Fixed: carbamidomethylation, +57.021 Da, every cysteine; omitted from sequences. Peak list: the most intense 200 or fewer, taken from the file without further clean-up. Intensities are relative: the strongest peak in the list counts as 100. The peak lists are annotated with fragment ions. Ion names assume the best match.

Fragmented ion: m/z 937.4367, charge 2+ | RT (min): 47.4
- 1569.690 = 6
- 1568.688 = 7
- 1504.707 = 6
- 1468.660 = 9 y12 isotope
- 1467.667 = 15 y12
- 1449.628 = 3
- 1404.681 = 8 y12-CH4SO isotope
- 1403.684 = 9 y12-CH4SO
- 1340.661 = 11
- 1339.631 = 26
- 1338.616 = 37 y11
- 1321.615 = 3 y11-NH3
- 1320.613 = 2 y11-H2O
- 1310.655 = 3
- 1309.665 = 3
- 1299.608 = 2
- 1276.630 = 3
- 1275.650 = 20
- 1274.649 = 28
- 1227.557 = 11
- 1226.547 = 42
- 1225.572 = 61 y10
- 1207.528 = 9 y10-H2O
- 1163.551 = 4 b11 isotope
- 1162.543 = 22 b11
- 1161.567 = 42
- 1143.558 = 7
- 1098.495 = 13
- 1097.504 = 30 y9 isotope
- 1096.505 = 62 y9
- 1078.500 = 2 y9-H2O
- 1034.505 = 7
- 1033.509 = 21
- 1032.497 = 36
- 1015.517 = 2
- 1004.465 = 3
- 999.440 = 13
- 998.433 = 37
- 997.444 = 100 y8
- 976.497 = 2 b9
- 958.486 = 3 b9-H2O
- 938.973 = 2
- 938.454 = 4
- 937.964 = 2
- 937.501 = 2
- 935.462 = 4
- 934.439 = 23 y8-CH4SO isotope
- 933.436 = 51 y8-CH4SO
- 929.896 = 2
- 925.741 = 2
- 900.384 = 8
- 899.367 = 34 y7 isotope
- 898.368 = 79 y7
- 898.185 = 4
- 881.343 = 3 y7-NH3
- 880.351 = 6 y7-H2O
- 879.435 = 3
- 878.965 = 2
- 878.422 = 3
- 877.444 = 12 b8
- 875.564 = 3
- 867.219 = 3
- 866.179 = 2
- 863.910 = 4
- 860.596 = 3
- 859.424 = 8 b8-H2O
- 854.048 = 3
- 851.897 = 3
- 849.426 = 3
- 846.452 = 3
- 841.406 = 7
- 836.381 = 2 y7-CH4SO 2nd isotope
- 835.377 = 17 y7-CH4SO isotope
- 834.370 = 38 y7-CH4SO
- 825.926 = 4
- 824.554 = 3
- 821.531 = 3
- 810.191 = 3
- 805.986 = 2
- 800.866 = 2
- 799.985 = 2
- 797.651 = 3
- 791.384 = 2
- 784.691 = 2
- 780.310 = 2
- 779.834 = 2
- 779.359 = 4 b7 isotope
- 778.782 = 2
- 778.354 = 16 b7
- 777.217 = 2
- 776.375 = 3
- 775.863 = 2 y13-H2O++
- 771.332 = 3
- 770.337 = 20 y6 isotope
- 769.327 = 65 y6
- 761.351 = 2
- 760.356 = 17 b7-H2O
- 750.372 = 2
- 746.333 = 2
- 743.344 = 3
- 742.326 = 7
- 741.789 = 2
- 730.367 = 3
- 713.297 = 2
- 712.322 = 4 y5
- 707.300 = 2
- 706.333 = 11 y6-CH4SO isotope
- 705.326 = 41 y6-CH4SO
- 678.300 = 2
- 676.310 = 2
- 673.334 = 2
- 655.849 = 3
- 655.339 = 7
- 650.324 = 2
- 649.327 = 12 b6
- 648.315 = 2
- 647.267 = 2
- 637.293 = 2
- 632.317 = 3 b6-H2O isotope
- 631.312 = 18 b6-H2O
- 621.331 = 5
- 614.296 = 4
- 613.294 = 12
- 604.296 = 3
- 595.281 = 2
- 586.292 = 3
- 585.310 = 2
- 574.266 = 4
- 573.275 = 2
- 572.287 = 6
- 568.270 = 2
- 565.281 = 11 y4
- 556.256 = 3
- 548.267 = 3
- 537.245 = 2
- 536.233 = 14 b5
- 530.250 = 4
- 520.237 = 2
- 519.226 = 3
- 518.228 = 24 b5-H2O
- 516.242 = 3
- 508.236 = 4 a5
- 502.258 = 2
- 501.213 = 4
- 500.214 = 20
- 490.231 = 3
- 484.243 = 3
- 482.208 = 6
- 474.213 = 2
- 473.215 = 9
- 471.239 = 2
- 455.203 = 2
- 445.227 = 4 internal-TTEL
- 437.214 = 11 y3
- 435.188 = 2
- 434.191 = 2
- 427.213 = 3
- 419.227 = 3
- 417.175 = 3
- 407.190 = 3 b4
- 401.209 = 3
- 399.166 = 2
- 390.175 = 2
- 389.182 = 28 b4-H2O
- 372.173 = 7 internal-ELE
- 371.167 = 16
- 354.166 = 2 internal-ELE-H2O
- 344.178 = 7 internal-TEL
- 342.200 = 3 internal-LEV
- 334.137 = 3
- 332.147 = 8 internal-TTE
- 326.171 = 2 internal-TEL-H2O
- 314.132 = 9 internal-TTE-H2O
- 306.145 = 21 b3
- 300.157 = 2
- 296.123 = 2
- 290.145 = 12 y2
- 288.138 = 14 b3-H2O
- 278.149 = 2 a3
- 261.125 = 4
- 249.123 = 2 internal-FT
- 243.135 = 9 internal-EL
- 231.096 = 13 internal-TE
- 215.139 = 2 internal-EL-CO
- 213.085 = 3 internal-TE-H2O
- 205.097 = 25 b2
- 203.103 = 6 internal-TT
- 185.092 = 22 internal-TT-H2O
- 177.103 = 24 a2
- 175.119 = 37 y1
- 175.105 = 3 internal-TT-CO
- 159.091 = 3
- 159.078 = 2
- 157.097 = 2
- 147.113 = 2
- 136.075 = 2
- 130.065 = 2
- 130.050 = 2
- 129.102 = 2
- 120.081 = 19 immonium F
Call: GFTTELEVVEGM(+15.99)QFDR [99%]
Modified residues: oxidation on M12 | Chemical formula: C81H124N20O29S | Calculated mass: 1872.8564 Da | Precursor mass error: +1.3 ppm | Matched intensity: 64% | Backbone bonds with an ion: 14 of 15 | Stretches of unproven order: G1-F2

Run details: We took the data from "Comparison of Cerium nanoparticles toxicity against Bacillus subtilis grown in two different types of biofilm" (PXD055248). Sample source (organism): Bacillus subtilis. The study compares the proteome of Bacillus subtilis grown in two biofilm modes, pellicle biofilm and swarming, and the bacterial response to cerium oxide and SiO2 nanoparticles at high and low concentrations in each mode. Shotgun proteomics was used to find differences linked to growth mode, such as sporulation, and to nanoparticle exposure, such as iron homeostasis. Recorded for this sample: strain: NCIB3610. Protease: trypsin. The peptides were measured on Q Exactive.